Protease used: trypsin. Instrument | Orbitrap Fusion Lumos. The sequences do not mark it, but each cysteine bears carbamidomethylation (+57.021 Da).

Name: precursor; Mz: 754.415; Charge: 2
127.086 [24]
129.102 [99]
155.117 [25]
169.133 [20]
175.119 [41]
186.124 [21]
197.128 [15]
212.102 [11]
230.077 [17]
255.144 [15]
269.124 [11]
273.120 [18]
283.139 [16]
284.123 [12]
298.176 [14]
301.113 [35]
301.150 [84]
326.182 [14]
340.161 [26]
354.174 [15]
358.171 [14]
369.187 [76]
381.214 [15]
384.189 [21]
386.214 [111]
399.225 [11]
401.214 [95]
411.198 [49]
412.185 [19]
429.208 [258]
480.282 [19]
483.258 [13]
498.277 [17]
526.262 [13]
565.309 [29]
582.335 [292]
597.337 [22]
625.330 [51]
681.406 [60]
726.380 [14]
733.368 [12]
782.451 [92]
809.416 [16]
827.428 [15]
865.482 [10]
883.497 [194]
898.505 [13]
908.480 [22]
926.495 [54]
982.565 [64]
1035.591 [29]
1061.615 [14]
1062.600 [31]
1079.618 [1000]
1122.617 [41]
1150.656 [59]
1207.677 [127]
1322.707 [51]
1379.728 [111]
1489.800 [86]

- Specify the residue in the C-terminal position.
  R = arginine.

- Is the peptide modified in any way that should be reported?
  Modifications to report: none.

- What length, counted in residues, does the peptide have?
  The peptide is 15 residues long.

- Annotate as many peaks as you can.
  169.133 = internal-PV-CO; 175.119 = y1; 186.124 = b2; 197.128 = internal-PV; 212.102 = internal-PN; 230.077 = internal-GDG; 283.139 = b3-H2O; 284.123 = b3-NH3; 298.176 = internal-PVT; 301.113 = internal-GDGA; 301.150 = b3; 340.161 = b4-H2O; 358.171 = b4; 369.187 = y3-NH3; 386.214 = y3; 399.225 = internal-PVTT; 401.214 = a5; 411.198 = b5-H2O; 412.185 = b5-NH3; 429.208 = b5; 526.262 = b6; 565.309 = y5-NH3; 582.335 = y5; 597.337 = a7; 625.330 = b7; 681.406 = y6; 726.380 = b8; 782.451 = y7; 809.416 = b9-H2O; 827.428 = b9; 865.482 = y8-H2O; 883.497 = y8; 908.480 = b10-H2O; 926.495 = b10; 982.565 = y9; 1061.615 = y10-H2O; 1062.600 = y10-NH3; 1079.618 = y10; 1122.617 = b12; 1150.656 = y11; 1207.677 = y12; 1322.707 = y13; 1379.728 = y14

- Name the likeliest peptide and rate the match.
  KGDGAPVTTVPVPNR - 99%

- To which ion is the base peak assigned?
  The peak at m/z 1079.618 comes from y10, that is, the last 10 residues (PVTTVPVPNR), charge 1+.